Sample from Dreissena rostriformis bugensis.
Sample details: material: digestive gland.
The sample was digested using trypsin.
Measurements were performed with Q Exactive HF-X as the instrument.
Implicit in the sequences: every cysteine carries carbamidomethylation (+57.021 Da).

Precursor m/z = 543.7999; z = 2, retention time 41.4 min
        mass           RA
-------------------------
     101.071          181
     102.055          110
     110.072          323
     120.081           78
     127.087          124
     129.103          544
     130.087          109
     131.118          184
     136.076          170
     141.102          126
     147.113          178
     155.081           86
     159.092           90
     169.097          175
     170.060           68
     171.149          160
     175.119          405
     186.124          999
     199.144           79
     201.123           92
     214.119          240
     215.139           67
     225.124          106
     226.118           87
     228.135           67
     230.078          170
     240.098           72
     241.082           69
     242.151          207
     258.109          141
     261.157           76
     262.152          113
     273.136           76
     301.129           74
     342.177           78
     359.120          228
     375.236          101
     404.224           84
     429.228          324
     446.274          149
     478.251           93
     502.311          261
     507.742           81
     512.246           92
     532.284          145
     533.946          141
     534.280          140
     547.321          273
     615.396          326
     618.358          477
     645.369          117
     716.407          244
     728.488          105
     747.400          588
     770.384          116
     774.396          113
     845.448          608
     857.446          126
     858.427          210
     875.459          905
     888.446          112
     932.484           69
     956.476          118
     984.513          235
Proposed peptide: LQEALQQTR
Probability: 0.99
Other possibilities: none
PTMs: none
Elemental formula: C45H79N15O16
Calculated mass: 1085.5829 Da
Precursor mass error: +2.1 ppm
Share of listed intensity explained: 19%
Backbone bonds with an ion: 6 of 8
Protein: IF rod domain-containing protein (DPMN_107716, A0A9D4QLA8)
Protein positions: 258-266
Fragment matches: 175.119: y1, 404.224: y3, 532.284: y4, 645.369: y5, 716.407: y6, 845.448: y7, 242.151: b2, 956.476: y8-NH3, 478.251: y8-H2O²⁺, 225.124: b2-NH3, 101.071: immonium Q, 102.055: immonium E